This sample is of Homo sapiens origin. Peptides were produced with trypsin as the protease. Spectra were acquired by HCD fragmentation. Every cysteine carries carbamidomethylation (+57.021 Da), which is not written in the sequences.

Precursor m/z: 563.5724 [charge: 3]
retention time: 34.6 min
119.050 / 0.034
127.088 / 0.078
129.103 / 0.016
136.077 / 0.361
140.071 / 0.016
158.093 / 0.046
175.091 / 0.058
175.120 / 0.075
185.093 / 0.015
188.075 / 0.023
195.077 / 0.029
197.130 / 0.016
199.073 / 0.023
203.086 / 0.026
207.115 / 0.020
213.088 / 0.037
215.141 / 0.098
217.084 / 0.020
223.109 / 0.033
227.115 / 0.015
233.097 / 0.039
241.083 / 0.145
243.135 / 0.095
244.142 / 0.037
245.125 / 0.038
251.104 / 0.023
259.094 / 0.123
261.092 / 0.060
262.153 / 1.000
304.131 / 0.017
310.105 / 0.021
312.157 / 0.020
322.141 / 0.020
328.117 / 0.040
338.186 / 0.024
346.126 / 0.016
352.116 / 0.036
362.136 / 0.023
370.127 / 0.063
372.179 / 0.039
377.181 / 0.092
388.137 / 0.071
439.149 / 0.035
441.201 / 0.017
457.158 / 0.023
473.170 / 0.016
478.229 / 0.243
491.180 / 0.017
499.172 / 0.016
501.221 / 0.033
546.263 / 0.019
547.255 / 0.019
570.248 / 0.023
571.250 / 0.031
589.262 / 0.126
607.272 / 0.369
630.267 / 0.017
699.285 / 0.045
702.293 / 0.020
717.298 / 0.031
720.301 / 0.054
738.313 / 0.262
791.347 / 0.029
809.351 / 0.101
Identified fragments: y1 = 175.120; y2 = 262.153; y3 = 377.181; y4 = 478.229; y5 = 607.272; y6 = 738.313; y7 = 809.351; b2 = 243.135; b3 = 372.179; b4 = 501.221; b5 = 630.267; b6 = 717.298; y1-NH3 = 158.093; y2-H2O = 244.142; y2-NH3 = 245.125; y5-H2O = 589.262; y6-H2O = 720.301; y7-H2O = 791.347; b6-H2O = 699.285; a2 = 215.141; int(AM-CO) = 175.091; int(ES-H2O) = 199.073; int(AM) = 203.086; int(ES) = 217.084; int(SY-CO) = 223.109; int(ME-CO) = 233.097; int(EE-H2O) = 241.083; int(SY) = 251.104; int(EE) = 259.094; int(ME) = 261.092; int(SYA-H2O) = 304.131; int(SYA) = 322.141; int(EES-H2O) = 328.117; int(EES) = 346.126; int(EEE-H2O) = 370.127; int(EEE) = 388.137; imm. Y = 136.077
Interpretation: LEEEESYAMETDSR
P(correct): 99%
Modified residues: none; Molecular formula: C68H105N17O31S; Precursor error: +4.2 ppm; Explained intensity: 86%; Bonds covered: 12 of 13; Source protein: Zinc finger imprinted 2 (ZIM2, Q9NZV7); Order not shown by the fragments: L1-E2